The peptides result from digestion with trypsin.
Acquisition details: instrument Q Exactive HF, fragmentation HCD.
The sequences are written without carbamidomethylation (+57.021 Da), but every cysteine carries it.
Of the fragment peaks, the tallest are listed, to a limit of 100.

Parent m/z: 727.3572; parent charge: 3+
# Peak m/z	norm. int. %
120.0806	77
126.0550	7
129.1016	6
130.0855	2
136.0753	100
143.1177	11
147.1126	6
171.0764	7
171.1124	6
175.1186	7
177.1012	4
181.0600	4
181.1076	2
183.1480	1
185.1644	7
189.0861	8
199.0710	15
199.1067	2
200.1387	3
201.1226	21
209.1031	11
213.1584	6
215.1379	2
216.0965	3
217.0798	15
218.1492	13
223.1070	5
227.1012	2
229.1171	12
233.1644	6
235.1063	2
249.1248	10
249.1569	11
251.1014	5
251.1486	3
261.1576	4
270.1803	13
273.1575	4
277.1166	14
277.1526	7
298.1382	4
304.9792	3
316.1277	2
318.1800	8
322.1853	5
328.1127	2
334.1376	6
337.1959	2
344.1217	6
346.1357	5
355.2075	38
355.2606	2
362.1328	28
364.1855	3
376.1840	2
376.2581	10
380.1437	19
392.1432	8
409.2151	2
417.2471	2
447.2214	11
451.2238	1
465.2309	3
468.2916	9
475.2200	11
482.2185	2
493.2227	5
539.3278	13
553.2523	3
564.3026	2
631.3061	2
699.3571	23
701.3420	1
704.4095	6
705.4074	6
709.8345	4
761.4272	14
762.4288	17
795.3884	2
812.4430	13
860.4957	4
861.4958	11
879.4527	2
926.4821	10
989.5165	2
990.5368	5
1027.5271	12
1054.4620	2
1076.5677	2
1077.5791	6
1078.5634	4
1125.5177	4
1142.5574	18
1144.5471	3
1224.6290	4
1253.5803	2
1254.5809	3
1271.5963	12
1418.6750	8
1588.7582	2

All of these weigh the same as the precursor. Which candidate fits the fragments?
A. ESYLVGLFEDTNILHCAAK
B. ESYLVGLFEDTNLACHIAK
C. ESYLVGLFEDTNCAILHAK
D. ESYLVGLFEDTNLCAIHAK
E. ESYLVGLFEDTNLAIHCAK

Answer: D

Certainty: very strong, 99%
Annotation:
147.1126  y1
218.1492  y2
355.2075  y3
468.2916  y4
539.3278  y5
699.3571  y6
812.4430  y7
926.4821  y8
1027.5271  y9
1142.5574  y10
1271.5963  y11
1418.6750  y12
709.8345  y12++
1588.7582  y14
217.0798  b2
380.1437  b3
493.2227  b4
1254.5809  b11
129.1016  y1-H2O
130.0855  y1-NH3
200.1387  y2-H2O
201.1226  y2-NH3
337.1959  y3-H2O
1125.5177  y10-NH3
1253.5803  y11-H2O
199.0710  b2-H2O
362.1328  b3-H2O
475.2200  b4-H2O
631.3061  b6-H2O
189.0861  a2
465.2309  a4
143.1177  int(GL-CO)
171.1124  int(GL)
181.1076  int(HA-CO)
185.1644  int(LV-CO)
209.1031  int(HA)
213.1584  int(LV)
216.0965  int(TN)
223.1070  int(SY-CO)
233.1644  int(LF-CO)
249.1569  int(YL-CO)
251.1014  int(SY)
251.1486  int(IH)
261.1576  int(LF)
270.1803  int(LVG)
277.1166  int(FE)
277.1526  int(YL)
318.1800  int(GLF)
322.1853  int(AIH)
364.1855  int(SYL)
392.1432  int(FED)
417.2471  int(VGLF)
447.2214  int(GLFE)
482.2185  int(CAIH)
120.0806  imm. F
136.0753  imm. Y